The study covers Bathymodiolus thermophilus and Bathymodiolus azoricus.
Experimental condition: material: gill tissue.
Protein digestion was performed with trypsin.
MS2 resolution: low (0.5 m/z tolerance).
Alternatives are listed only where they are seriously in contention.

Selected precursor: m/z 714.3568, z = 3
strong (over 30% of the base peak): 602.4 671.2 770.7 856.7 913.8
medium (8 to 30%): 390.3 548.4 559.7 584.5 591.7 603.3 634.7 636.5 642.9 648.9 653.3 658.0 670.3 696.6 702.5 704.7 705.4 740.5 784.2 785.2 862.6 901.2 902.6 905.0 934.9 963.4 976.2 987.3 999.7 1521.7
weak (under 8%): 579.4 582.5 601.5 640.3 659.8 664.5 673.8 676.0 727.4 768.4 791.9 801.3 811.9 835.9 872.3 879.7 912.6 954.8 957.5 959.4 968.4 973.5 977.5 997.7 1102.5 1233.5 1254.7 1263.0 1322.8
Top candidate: DTVNEEIPKVDWIPDWGK - 99%
PTMs: none
Theoretical neutral mass: 2140.0477 Da
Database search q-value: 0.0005
Observed mass: 2140.049 Da
Residues whose order the peaks leave open: D1-T2, P8-I13, P14-D15, W16-K18
Peak identities: y15^2 913.8; y11^2 671.2; y5 602.4; b13^2 770.7; y14^2 856.7; y8-17 999.7; y5 13C 603.3; y16^2 963.4; y3 390.3; b6-18 or y17-18^3 670.3; y12^2 727.4; b7 801.3; y13^2 791.9; y11-18 1322.8